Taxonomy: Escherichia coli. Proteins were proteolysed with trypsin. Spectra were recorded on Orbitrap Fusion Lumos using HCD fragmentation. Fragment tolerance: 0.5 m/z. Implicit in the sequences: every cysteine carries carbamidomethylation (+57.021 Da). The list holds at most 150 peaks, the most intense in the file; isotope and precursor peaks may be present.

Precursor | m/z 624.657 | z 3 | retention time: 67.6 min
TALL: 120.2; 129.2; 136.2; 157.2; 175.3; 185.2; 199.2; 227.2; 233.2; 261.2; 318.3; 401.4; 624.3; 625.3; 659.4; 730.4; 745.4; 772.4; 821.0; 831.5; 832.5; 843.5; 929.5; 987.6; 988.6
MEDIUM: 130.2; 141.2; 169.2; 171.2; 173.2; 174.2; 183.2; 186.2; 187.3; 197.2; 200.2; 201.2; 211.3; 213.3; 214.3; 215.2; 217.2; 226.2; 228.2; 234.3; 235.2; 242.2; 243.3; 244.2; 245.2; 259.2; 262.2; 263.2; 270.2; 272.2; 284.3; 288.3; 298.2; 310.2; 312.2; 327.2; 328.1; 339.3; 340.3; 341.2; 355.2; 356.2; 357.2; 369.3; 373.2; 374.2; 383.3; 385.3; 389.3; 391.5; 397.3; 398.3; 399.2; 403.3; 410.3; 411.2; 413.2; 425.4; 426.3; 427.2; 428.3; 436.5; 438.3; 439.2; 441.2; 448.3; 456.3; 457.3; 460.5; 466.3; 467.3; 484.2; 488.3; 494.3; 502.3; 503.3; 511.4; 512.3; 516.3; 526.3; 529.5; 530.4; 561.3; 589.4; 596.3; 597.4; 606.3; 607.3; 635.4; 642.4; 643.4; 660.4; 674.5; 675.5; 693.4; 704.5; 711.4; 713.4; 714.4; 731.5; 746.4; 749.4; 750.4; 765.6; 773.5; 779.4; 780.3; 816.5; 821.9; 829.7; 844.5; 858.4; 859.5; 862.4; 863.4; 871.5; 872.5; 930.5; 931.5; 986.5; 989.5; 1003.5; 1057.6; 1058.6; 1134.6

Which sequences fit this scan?
APTSVPSAASCALEEILR
Match confidence: 0.99

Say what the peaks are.
y_1	175.3
y_5	659.4
y_6	772.4
y_7	843.5
y_3	401.4
y_1-H2O	157.2
y_4	530.4
y_6 M+1	773.5
b_2	169.2
b_13++	607.3
b_8	711.4
y_4-H2O	512.3
y_7 M+1	844.5
y_2	288.3
b_4	357.2
b_5	456.3
y_5-NH3	642.4
y_8	1003.5
y_8-NH3	986.5
b_3 or y_2-H2O	270.2
b_8-H2O	693.4

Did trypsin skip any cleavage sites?
No.

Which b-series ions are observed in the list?
b2, b4, b5, b8 and b13.

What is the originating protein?
Probable hypoxanthine oxidase XdhD (xdhD, Q8XD64), residues 609 to 626.

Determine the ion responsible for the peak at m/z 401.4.
m/z 401.4 corresponds to y_3, i.e. the last 3 residues (ILR), charge 1+.